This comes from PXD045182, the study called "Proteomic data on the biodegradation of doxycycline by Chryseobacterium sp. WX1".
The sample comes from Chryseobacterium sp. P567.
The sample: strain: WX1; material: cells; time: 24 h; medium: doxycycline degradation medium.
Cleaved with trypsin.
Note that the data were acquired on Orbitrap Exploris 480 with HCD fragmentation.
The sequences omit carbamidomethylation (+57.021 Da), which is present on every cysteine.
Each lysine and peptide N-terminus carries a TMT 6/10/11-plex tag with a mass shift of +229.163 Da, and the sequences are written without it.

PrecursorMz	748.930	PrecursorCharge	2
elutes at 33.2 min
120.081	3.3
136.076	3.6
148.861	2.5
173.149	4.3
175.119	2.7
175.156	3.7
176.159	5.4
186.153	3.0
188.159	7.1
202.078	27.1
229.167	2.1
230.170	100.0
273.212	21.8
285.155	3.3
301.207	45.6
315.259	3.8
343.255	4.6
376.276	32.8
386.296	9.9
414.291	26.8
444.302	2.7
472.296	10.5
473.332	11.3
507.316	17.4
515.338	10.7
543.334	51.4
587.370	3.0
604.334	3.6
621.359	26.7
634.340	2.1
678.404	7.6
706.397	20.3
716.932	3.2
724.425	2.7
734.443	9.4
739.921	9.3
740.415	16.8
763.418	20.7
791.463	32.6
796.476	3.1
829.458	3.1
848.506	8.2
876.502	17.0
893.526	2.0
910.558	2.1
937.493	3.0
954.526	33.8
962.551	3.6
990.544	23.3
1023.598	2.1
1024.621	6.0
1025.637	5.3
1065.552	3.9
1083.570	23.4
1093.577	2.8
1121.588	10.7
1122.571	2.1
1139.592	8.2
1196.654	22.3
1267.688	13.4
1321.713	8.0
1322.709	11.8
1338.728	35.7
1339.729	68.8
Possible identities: {"ALEYGLNMK": "99%"}
Modified residues: only the fixed ones
Chemical formula: C62[13C]8H115N13[15N]2O18S
Calculated mass: 1495.8474 Da
Precursor neutral mass: 1495.845 Da
Fragment matches:
120.081	3.3 = none
136.076	3.6 = immonium Y
148.861	2.5 = none
173.149	4.3 = none
175.119	2.7 = none
175.156	3.7 = none
176.159	5.4 = none
186.153	3.0 = none
188.159	7.1 = none
202.078	27.1 = none
229.167	2.1 = none
230.170	100.0 = tag ion
273.212	21.8 = a1+
285.155	3.3 = internal GLN
301.207	45.6 = b1+
315.259	3.8 = none
343.255	4.6 = none
376.276	32.8 = y1+
386.296	9.9 = a2+
414.291	26.8 = b2+
444.302	2.7 = none
472.296	10.5 = none
473.332	11.3 = none
507.316	17.4 = y2+
515.338	10.7 = a3+
543.334	51.4 = b3+
587.370	3.0 = none
604.334	3.6 = y3-NH3+
621.359	26.7 = y3+
634.340	2.1 = none
678.404	7.6 = a4+
706.397	20.3 = b4+
716.932	3.2 = none
724.425	2.7 = none
734.443	9.4 = y4+
739.921	9.3 = parent-H2O++
740.415	16.8 = parent-NH3++
763.418	20.7 = b5+
791.463	32.6 = y5+
796.476	3.1 = none
829.458	3.1 = none
848.506	8.2 = a6+
876.502	17.0 = b6+
893.526	2.0 = none
910.558	2.1 = none
937.493	3.0 = y6-NH3+
954.526	33.8 = y6+
962.551	3.6 = a7+
990.544	23.3 = b7+
1023.598	2.1 = none
1024.621	6.0 = none
1025.637	5.3 = none
1065.552	3.9 = y7-H2O+
1083.570	23.4 = y7+
1093.577	2.8 = none
1121.588	10.7 = b8+
1122.571	2.1 = none
1139.592	8.2 = none
1196.654	22.3 = y8+
1267.688	13.4 = none
1321.713	8.0 = none
1322.709	11.8 = none
1338.728	35.7 = none
1339.729	68.8 = none